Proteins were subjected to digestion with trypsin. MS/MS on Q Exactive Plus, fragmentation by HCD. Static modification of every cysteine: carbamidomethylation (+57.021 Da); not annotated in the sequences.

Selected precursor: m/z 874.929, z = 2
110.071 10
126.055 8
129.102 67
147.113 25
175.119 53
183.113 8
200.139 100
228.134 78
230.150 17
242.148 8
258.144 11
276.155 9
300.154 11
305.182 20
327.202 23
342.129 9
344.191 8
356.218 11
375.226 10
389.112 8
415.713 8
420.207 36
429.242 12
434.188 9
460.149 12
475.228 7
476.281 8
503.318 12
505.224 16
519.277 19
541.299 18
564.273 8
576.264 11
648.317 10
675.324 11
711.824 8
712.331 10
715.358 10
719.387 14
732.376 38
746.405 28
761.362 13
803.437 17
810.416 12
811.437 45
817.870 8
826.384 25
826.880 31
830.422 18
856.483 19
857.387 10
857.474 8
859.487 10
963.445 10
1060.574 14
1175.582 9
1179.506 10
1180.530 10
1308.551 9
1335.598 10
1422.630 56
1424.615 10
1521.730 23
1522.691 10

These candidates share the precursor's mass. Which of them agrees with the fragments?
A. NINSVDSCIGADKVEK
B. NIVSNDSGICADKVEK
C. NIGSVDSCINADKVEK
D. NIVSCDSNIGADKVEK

D

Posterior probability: 99%
Peak annotations: 129.102 [y1-18], 147.113 [y1], 200.139 [a2], 228.134 [b2], 242.148 [internal IGA], 258.144 [y2-18], 276.155 [y2], 327.202 [b3], 375.226 [y3], 503.318 [y4], 711.824 [y13^2+], 712.331 [y13^2+ M+1], 746.405 [y7], 761.362 [y14^2+], 859.487 [y8], 1060.574 [y10], 1175.582 [y11], 1335.598 [y12], 1422.630 [y13], 1521.730 [y14]